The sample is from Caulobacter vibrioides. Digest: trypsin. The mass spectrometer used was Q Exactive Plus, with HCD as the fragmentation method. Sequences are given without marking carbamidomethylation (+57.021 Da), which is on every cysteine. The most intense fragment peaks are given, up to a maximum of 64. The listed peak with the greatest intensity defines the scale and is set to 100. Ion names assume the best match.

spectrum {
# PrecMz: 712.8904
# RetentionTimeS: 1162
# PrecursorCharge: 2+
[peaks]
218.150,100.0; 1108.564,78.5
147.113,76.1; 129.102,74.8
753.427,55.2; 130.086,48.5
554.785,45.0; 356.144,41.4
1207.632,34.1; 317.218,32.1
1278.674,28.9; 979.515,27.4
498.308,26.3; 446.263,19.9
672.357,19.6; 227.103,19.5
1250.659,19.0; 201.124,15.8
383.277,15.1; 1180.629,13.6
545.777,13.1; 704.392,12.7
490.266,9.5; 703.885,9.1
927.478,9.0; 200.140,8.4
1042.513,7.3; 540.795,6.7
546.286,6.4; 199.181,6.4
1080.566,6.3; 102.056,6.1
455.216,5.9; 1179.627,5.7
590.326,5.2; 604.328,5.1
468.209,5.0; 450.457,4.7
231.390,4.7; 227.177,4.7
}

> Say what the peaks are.
y1 at 147.113, y2 at 218.150, y3 at 317.218, y4 at 446.263, y6 at 672.357, y9 at 927.478, y10 at 1042.513, b2 at 227.177, b3 at 383.277, b4 at 498.308, b7 at 753.427, b9 at 979.515, b9++ at 490.266, b10 at 1108.564, b10++ at 554.785, b11 at 1207.632, b11++ at 604.328, b12 at 1278.674, y1-H2O at 129.102, y1-NH3 at 130.086, y2-H2O at 200.140, y2-NH3 at 201.124, b10-H2O++ at 545.777, a2 at 199.181, a10 at 1080.566, precursor-H2O++ at 703.885, internal PE at 227.103, internal PEE at 356.144, internal PEEV at 455.216, imm E at 102.056, precursor-H2O++ isotope at 704.392

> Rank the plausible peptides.
1. LLRDGPTPEEVAK, probability 99%

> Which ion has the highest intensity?
The ion y2 gives the peak at m/z 218.150; it corresponds to the last 2 residues (AK), charge 1+.

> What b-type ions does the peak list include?
b2, b3, b4, b7, b9, b10, b11 and b12.

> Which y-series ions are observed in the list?
y1, y2, y3, y4, y6, y9 and y10.